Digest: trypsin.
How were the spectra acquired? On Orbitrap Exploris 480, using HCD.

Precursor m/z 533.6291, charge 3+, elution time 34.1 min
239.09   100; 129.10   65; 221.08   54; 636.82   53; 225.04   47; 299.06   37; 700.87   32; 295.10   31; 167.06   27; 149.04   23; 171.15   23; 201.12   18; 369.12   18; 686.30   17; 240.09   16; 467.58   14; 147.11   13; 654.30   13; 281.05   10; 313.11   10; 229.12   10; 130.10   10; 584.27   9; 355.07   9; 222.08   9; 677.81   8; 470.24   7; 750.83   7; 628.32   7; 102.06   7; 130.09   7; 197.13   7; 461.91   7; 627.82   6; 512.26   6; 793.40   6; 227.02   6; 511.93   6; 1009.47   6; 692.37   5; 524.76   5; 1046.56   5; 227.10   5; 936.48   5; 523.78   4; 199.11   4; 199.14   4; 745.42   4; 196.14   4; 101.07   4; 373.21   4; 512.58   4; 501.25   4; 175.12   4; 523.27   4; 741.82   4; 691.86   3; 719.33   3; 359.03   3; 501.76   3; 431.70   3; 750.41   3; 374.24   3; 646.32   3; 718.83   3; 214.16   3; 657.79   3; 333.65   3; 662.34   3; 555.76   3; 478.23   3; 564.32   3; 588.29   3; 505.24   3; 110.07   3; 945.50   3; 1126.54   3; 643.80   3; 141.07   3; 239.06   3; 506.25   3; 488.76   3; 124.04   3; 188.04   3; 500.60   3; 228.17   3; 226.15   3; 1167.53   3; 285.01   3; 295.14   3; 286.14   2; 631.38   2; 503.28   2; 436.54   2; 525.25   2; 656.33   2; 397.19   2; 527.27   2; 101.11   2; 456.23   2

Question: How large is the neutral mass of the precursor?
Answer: Applying (m/z − 1.00728) × 3 yields 1597.865 Da.

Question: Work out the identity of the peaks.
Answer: immonium K (101.11); immonium E (102.06); y1-H2O (129.10); y1-NH3 (130.09); y1 (147.11); a2 (171.15); b2 (199.14); y2-H2O (228.17); y7 2+ (373.21); y4 (374.24); y13 3+ (467.58); y5 (503.28); y10 2+ (523.78); y11 2+ (588.29); y12-H2O 2+ (627.82); y12-NH3 2+ (628.32); y6 (631.38); y12 2+ (636.82); y13-H2O 2+ (691.86); y13-NH3 2+ (692.37); y13 2+ (700.87); y7 (745.42); y14 2+ (750.41); y9 (945.50); y10 (1046.56)

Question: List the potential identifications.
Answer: VVKPETAENKEAGVK
Chance of being right: 0.99
Close rivals: none close